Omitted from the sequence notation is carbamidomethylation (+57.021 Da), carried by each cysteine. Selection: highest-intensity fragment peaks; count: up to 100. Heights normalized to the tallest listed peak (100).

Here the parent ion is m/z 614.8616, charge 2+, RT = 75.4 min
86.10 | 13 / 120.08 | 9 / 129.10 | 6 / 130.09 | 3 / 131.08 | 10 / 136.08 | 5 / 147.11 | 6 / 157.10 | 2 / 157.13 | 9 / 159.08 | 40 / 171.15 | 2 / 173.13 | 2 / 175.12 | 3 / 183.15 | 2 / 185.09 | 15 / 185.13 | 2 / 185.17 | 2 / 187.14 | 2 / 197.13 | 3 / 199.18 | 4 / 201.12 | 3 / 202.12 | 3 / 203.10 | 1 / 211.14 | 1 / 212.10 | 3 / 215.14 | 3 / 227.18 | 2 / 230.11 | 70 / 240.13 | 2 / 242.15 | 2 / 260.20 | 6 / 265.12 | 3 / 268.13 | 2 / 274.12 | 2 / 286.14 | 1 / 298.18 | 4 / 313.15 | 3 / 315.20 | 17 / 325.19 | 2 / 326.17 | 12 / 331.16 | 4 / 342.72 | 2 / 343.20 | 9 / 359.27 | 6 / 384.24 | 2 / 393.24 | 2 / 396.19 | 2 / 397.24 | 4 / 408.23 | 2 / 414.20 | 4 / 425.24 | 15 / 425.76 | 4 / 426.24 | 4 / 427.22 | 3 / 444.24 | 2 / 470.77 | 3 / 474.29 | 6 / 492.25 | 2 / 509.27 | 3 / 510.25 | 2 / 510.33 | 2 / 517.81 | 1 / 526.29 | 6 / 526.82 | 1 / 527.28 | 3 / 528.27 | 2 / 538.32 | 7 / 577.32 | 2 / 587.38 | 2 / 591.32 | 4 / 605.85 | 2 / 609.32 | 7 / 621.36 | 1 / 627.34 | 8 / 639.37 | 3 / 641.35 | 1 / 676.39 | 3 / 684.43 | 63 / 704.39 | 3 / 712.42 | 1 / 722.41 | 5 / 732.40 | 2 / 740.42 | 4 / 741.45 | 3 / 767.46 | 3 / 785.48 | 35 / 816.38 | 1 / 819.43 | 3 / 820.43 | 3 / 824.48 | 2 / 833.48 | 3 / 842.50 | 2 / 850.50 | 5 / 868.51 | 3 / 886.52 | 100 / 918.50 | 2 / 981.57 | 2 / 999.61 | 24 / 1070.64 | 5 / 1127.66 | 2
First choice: TGAITTPLDVIK
Estimated confidence: 99%
Alternatives: -
Elemental formula: C55H97N13O18; Precursor mass error: +1.0 ppm; Share of listed intensity explained: 77%; Bonds covered: 11 of 11; Protein: S-adenosylmethionine carrier 1 (KIW84_071365, A0A9D4ZUQ4); Residues: 235-246; Taxon: Pisum sativum; Observed mass: 1227.709 Da; Peptide ends: one end was not made by the enzyme
Interpreted peaks:
  147.11 y(1)
  260.20 y(2)
  359.27 y(3)
  474.29 y(4)
  587.38 y(5)
  684.43 y(6)
  342.72 y(6)^2+
  785.48 y(7)
  393.24 y(7)^2+
  886.52 y(8)
  999.61 y(9)
  1070.64 y(10)
  1127.66 y(11)
  159.08 b(2)
  230.11 b(3)
  343.20 b(4)
  444.24 b(5)
  129.10 y(1)-H2O
  130.09 y(1)-NH3
  767.46 y(7)-H2O
  384.24 y(7)-H2O^2+
  868.51 y(8)-H2O
  526.82 y(10)-H2O^2+
  212.10 b(3)-H2O
  325.19 b(4)-H2O
  426.24 b(5)-H2O
  527.28 b(6)-H2O
  131.08 a(2)
  202.12 a(3)
  315.20 a(4)
  605.85 precursor-H2O^2+
  157.13 int AI-CO
  183.15 int PL-CO
  185.09 int TT-H2O
  185.13 int AI
  187.14 int IT-CO
  197.13 int IT-H2O
  203.10 int TT
  211.14 int PL
  215.14 int IT
  242.15 int GAI
  326.17 int PLD
  425.24 int PLDV
  427.22 int TPLD
  538.32 int PLDVI
  86.10 imm L/I

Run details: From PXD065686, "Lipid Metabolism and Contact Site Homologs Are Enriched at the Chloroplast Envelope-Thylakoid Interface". Source organism: Lathyrus oleraceus. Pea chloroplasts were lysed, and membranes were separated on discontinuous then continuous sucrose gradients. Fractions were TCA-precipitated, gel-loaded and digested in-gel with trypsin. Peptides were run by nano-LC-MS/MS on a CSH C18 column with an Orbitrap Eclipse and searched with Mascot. Recorded for this sample: material: chloroplast membrane fraction; extract: sucrose gradient membrane fraction, in-gel tryptic digest. The protease here was trypsin. These spectra were measured on Orbitrap Eclipse.